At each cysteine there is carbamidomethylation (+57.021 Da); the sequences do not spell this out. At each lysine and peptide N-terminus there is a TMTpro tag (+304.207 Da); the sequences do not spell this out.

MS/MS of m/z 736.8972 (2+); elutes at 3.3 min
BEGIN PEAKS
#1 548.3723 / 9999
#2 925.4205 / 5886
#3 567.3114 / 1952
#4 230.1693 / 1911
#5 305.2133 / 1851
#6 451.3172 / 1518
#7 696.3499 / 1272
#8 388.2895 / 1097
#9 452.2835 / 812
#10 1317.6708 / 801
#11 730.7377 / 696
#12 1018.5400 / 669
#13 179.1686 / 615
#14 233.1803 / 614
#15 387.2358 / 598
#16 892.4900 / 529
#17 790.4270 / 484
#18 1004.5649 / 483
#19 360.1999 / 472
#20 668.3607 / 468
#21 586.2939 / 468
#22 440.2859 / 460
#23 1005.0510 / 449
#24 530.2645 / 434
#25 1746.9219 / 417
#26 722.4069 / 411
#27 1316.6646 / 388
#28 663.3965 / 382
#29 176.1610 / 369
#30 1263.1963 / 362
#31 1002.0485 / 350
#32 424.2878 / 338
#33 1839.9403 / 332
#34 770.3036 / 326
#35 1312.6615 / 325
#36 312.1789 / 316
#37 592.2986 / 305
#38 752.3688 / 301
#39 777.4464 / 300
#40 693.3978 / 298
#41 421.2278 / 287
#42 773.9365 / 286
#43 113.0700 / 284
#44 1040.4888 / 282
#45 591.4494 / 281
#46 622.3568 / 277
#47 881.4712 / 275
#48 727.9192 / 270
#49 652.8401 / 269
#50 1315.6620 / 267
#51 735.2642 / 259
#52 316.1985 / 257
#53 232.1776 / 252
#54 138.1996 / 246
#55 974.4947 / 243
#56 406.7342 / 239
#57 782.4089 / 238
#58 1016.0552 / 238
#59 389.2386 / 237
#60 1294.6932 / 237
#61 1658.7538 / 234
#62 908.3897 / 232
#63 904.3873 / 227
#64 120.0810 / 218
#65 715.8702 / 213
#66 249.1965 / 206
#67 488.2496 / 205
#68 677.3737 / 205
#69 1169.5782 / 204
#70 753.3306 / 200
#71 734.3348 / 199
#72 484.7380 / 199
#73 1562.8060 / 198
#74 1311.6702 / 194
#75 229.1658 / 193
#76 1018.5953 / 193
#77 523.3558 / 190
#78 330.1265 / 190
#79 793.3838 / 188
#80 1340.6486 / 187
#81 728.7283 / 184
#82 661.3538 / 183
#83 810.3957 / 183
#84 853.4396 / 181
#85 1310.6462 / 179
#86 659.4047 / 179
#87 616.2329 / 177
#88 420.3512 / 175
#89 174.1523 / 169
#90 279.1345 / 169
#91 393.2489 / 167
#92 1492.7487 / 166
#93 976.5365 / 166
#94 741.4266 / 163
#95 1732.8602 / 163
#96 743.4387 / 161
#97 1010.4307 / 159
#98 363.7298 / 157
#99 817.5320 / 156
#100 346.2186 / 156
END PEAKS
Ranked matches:
#1 FDENDPK (confident)
PTMs: only the fixed ones; Calculated monoisotopic mass: 1471.7804 Da; Precursor mass error: -0.4 ppm; Matched intensity: 48%; Bonds covered: 6 of 6; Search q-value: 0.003; Precursor neutral mass: 1471.780 Da
Identified fragments: 451.3172 y1; 548.3723 y2; 663.3965 y3; 777.4464 y4; 452.2835 b1; 567.3114 b2; 696.3499 b3; 810.3957 b4; 925.4205 b5; 908.3897 b5-NH3; 424.2878 a1; 668.3607 a3; 120.0810 imm F; 305.2133 cleaved tag

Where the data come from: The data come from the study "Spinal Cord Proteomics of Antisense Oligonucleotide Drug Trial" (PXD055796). The biological material was derived from Homo sapiens. Urea lysis, LysC/trypsin digestion, HLB desalting, TMT labelling with a pooled internal standard per batch, high-pH reversed-phase offline fractionation, nano C18 180-min gradient, data-dependent HCD MS/MS on Orbitrap Astral. The sample: run type: fraction series; material: spinal cord tissue; extract: high-pH reversed-phase peptide fraction; fraction: 56. Digested with trypsin. Instrument and fragmentation method: Orbitrap Astral, HCD.